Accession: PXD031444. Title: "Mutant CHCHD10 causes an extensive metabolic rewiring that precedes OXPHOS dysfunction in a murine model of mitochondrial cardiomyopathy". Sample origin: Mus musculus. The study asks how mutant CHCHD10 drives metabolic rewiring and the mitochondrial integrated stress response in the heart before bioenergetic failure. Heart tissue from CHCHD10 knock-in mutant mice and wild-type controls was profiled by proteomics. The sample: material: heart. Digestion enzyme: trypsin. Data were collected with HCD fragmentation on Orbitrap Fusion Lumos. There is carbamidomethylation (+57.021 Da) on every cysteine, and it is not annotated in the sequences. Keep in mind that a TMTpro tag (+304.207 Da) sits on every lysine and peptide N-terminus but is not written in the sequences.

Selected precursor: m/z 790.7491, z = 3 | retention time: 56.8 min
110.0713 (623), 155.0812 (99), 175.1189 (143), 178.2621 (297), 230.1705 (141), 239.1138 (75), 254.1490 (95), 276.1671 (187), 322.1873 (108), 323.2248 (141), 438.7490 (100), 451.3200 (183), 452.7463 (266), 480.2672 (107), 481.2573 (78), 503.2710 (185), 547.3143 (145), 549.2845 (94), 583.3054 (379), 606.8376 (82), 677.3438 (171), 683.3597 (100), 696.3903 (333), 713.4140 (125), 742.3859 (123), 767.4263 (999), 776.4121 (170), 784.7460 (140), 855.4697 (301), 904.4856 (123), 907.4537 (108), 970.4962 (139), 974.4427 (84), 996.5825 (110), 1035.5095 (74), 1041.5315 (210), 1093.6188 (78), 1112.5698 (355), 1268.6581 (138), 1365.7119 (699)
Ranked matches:
1) YDIAHTPGVAADLSHIETR	0.99
Mass error: -1.9 ppm
Intensity explained: 72%
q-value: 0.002
Source protein: Malate dehydrogenase, mitochondrial (Mdh2, P08249)
Cleavage: one end was not made by the enzyme
Annotation:
110.0713: immonium H
155.0812: PG internal
175.1189: y1+
239.1138: HT internal
254.1490: PGV internal
276.1671: y2+
322.1873: IAH internal
452.7463: b5++
503.2710: b6++
583.3054: b2+
683.3597: y13++
696.3903: b3+
742.3859: y6+
767.4263: b4+
784.7460: precursor-H2O+++
855.4697: y7+
904.4856: b5+
970.4962: y8+
1041.5315: y9+
1112.5698: y10+
1268.6581: y12+
1365.7119: y13+